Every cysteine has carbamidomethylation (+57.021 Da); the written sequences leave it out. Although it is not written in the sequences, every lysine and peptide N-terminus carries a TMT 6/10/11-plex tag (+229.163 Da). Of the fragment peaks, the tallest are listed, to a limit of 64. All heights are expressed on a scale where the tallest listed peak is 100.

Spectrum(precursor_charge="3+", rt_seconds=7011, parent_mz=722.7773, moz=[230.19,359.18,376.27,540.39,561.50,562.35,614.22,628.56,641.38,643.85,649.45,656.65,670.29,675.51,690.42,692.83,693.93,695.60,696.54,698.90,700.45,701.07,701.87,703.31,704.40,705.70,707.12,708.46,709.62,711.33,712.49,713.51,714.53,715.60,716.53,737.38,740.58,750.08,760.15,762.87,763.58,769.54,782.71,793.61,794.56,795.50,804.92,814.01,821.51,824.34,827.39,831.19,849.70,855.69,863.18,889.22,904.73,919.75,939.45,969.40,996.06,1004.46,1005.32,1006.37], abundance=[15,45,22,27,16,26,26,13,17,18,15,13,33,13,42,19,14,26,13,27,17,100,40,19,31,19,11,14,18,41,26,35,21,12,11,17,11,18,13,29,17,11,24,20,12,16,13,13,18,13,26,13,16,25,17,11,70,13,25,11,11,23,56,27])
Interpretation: VLHYLAIQKPADLAR, probability 0.95
Formula: C95[13C]8H170N24[15N]2O24
Precursor mass error: +0.5 ppm
Intensity explained: 13%
Protein's organism: Homo sapiens
Order not shown by the fragments: H3-L5, A6-D12, L13-R15
Ions assigned: {"y3": 359.18, "y10++": 656.65, "y13++": 863.18, "y14++": 919.75, "b5": 855.69, "b12++": 904.73}

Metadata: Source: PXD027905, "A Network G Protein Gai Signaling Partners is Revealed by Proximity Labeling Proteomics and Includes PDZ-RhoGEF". Species of origin: Homo sapiens. Proteolysis: trypsin. Peptides were fragmented with CID and the spectra were recorded on Orbitrap Fusion. Fragments were measured at unit resolution, so match them within 0.5 m/z.